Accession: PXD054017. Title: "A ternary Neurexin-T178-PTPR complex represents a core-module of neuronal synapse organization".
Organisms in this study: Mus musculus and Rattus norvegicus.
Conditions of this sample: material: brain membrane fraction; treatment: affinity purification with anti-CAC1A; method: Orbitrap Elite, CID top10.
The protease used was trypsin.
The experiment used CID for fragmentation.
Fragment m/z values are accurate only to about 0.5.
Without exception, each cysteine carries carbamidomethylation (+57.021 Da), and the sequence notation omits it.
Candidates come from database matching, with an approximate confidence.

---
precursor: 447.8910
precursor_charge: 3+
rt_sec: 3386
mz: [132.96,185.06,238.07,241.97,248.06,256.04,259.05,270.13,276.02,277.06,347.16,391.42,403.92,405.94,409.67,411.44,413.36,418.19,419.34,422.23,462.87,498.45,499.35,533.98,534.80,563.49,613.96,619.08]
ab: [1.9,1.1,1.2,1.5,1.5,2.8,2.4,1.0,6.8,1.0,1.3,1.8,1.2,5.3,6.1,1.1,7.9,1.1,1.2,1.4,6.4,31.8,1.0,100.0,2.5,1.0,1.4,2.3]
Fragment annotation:
533.98 y9²⁺
498.45 y8²⁺
413.36 y6²⁺
462.87 y7²⁺
409.67 y10³⁺
Peptide candidates:
- DCAAVFDKFIR | confident, 99%
PTMs: only the fixed ones
Chemical formula: C60H92N16O17S
Monoisotopic mass: 1340.6547 Da
Error: -2.6 ppm
Explained intensity: 78%
Cleavages seen: 5 of 10
Order not fixed by the main ion series: F6-R11